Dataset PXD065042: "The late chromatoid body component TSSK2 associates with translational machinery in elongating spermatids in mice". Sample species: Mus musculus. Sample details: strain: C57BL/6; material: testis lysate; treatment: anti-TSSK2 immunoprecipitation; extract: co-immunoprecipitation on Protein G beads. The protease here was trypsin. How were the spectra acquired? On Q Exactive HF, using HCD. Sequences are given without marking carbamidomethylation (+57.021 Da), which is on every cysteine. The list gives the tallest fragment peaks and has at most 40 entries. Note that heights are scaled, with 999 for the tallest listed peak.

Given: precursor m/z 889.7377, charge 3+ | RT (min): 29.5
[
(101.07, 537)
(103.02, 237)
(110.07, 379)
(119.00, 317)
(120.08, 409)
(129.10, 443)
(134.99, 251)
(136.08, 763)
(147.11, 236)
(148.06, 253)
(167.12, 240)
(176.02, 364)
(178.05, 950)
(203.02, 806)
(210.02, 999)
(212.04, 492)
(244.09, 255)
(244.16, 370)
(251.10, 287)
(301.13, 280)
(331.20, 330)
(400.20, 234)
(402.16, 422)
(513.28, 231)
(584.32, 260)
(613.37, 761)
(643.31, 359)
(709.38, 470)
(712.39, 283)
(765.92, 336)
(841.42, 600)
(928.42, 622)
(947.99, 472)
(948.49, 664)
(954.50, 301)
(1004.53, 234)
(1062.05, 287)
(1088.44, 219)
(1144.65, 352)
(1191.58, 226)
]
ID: HYVLAQEISNYNFCPLCHSSVE [good, 90%]
Error: +0.7 ppm
Explained intensity: 32%
Cleavages seen: 10 of 21
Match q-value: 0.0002
Protein: WD repeat-containing protein 35 (Wdr35, Q8BND3)
Protein's organism: Mus musculus
Annotation:
y1: 148.06
y8: 928.42
y9: 1088.44
b2: 301.13
b3: 400.20
b4: 513.28
b5: 584.32
b6: 712.39
b7: 841.42
b8: 954.50
Imm-Q: 101.07
Imm-H: 110.07
Imm-F: 120.08
Imm-Y: 136.08